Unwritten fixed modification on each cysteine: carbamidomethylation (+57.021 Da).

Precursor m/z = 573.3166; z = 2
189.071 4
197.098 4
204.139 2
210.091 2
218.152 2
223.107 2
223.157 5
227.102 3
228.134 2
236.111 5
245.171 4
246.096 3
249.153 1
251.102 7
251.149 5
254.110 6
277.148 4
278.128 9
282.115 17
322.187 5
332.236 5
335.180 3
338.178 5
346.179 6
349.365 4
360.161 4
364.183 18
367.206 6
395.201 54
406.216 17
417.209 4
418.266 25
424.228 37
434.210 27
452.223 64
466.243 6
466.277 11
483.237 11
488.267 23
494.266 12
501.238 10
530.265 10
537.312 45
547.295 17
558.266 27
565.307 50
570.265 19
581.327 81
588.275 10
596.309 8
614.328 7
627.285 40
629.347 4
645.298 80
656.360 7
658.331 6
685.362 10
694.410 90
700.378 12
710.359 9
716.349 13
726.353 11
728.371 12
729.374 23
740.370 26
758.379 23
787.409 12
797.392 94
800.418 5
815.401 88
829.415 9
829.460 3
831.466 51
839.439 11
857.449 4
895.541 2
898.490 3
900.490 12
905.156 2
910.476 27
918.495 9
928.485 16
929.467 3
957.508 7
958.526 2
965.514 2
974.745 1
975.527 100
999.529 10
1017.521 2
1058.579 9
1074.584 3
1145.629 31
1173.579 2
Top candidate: AVGSHIYSIAK (prob. 99%)
Modifications: none
Calculated monoisotopic mass: 1144.6241 Da
Precursor error: -4.7 ppm
Bonds covered: 10 of 10
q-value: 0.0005
Protein: Phosphoglucomutase-like protein 5 (Pgm5, Q8BZF8)
Organism: Mus musculus
Observed mass: 1144.619 Da
Specificity: one end was not made by the enzyme
Order taken from the database: none
Fragment assignments: y(2) +AK (218.152) | y(4) +SI (418.266) | y(5) +Y (581.327) | y(6) +I (694.410) | y(7) +H (831.466) | y(8) +S (918.495) | y(9) +G (975.527) | y(9)^2 (488.267) | y(10) +V (1074.584) | b(3) +AVG (228.134) | b(5) +SH (452.223) | b(6) +I (565.307) | b(7) +Y (728.371) | b(8) +S (815.401) | b(9) +I (928.485) | b(10) +A (999.529) | y(8)-H2O (900.490) | y(9)-H2O (957.508) | b(5)-H2O (434.210) | b(6)-H2O (547.295) | b(7)-H2O (710.359) | b(8)-H2O (797.392) | b(9)-H2O (910.476) | a(5) (424.228) | a(6) (537.312) | a(7) (700.378) | a(8) (787.409) | parent (1145.629) | internal-YS-CO (223.107) | internal-YS (251.102) | internal-HI (251.149) | internal-SHI (338.178) | internal-IYS (364.183) | internal-GSHI (395.201)

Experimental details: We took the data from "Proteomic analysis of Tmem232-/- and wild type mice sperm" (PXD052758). In terms of species, the sample is from Mus musculus. Conditions of this sample: material: sperm from caudal epididymis; time: 8 weeks old; multiplexed genotypes: Tmem232 knockout and wild type. The protease here was trypsin. Instrument = timsTOF Pro. Fragment peaks have been charge-reduced to 1+ wherever their charge could be determined.